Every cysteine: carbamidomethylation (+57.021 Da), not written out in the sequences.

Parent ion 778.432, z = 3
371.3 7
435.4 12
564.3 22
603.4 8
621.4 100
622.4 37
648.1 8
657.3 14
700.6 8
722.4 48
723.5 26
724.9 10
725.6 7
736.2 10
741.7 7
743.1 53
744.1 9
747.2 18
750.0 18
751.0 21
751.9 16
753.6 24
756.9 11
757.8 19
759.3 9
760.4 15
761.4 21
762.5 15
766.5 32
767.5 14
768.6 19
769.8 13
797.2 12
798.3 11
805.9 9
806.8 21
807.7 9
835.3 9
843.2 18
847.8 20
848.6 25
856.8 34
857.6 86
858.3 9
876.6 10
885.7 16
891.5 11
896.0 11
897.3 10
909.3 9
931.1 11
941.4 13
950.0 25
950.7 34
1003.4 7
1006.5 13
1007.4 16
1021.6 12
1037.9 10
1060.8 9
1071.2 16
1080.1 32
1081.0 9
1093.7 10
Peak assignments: y3 +LM(ox)R at 435.4, y4 +E at 564.3, y5 +G at 621.4, y6 +T at 722.4, y9 +ADL at 1021.6, b14(2+) at 750.0, b15(2+) +L at 806.8, b16(2+) +T at 856.8, b17(2+) +G at 885.7, b19(2+) +EL at 1006.5, b20(2+) +M(ox) at 1080.1, y5-H2O at 603.4, b12-H2O(2+) at 648.1, b17-H2O(2+) at 876.6, b20-H2O(2+) at 1071.2, y5 13C at 622.4, y6 13C at 723.5
Leading candidate: LKLTPVDYLLGVADLTGELM(ox)R (0.99)
Mods: oxidation on M20
Cleavages seen: 8 of 20
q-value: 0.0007
From protein: Translin-associated protein X (Tsnax, Q9QZE7)
Order not fixed by the main ion series: L1-V12, A13-D14

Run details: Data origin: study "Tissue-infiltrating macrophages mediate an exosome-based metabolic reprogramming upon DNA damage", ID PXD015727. The sample analysed here came from Mus musculus. Sample conditions: run type: fraction series; material: bone marrow-derived macrophage conditioned medium; medium: serum-free medium; time: 24 hours culture; extract: SDS-PAGE gel slices, in-gel trypsin digest. The protein sample was treated with trypsin for digestion. Recorded on LTQ Orbitrap. Fragment m/z values are accurate only to about 0.5.